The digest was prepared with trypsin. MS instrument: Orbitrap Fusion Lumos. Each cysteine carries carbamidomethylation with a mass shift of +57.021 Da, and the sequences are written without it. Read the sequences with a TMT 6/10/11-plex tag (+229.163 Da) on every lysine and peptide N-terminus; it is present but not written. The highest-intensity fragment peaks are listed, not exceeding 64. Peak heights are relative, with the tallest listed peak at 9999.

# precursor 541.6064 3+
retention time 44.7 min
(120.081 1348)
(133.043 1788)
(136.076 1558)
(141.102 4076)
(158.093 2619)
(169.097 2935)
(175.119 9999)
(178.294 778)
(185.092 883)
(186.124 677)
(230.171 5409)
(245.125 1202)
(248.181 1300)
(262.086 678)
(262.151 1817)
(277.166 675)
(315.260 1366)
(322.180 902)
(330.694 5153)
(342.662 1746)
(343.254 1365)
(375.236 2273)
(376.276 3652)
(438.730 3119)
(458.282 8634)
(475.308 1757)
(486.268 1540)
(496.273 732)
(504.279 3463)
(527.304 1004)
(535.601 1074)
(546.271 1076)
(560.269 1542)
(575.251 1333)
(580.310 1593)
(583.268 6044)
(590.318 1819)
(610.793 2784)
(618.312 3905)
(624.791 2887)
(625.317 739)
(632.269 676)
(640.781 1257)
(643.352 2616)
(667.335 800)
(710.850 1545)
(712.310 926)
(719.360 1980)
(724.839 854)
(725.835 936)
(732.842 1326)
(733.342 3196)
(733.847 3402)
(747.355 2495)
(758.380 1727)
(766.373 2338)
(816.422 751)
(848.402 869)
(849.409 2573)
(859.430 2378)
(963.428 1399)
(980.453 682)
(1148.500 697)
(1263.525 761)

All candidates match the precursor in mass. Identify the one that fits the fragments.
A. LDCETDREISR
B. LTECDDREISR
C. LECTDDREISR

The answer is LDCETDREISR, option A.

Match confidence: 99%
Fragment annotation: imm C(cam) at 133.043, y1-17 at 158.093, y1 at 175.119, tag ion at 230.171, y2-17 at 245.125, y2 at 262.151, a1 at 315.260, y5-17^2 at 322.180, y5^2 at 330.694, b1 at 343.254, y3 at 375.236, y7^2 at 438.730, b2 at 458.282, y4-18 at 486.268, y4 at 504.279, parent-18^3 at 535.601, b7^2 at 560.269, y9^2 at 583.268, a3 at 590.318, b3 at 618.312, b8^2 at 624.791, y10-17^2 at 632.269, y10^2 at 640.781, y5-17 at 643.352, a4 at 719.360, b4 at 747.355, y6-17 at 758.380, b5 at 848.402, y7-17 at 859.430, b6 at 963.428, y9-17 at 1148.500, y10-17 at 1263.525